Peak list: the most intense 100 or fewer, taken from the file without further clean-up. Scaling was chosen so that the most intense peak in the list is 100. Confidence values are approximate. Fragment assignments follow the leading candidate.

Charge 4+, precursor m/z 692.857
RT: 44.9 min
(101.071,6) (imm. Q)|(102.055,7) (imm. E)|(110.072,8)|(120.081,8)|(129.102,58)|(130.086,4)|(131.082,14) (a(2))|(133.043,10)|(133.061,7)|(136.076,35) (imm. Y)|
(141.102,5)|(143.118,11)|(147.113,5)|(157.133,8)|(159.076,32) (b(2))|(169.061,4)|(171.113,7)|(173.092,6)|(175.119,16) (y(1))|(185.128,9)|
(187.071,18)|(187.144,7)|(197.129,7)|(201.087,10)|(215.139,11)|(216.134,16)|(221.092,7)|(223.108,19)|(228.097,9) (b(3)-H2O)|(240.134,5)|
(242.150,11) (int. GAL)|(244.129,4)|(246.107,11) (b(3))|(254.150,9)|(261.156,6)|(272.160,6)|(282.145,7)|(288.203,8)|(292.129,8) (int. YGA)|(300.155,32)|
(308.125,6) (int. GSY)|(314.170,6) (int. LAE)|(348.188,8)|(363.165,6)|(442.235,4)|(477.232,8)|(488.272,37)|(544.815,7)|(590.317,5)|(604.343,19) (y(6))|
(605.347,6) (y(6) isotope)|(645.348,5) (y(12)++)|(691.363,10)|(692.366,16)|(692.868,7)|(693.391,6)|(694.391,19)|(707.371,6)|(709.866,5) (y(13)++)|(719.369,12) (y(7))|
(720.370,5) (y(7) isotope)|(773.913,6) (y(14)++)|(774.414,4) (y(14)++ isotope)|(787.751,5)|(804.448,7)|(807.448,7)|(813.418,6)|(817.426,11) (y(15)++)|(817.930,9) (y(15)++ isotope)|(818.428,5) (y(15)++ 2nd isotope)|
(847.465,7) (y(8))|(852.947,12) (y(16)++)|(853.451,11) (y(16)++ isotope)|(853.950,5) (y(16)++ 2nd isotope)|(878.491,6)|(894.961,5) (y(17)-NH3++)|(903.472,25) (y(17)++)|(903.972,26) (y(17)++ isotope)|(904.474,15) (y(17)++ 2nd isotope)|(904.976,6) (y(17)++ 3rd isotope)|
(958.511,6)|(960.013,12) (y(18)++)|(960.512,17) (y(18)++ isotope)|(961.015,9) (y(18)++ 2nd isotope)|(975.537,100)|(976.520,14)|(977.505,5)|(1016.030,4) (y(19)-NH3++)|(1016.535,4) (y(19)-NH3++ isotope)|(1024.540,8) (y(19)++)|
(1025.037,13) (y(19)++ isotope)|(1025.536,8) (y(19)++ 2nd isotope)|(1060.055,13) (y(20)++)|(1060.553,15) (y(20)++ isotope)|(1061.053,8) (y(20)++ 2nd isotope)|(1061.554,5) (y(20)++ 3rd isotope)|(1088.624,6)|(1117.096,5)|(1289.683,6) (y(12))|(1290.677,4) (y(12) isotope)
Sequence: TGSYGALAEITASKEGQKEKDTAGVTR - almost certain, 99%
PTMs: none
Bond coverage: 15 of 26
Taxon: Homo sapiens

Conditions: Origin (species): Homo sapiens. Recorded for this sample: material: peripheral blood mononuclear cells; treatment: inflammatory stimulation; extract: nuclear proteins; method: Q Exactive LC-MS/MS. enzyme=trypsin. Note that fragmentation was by HCD.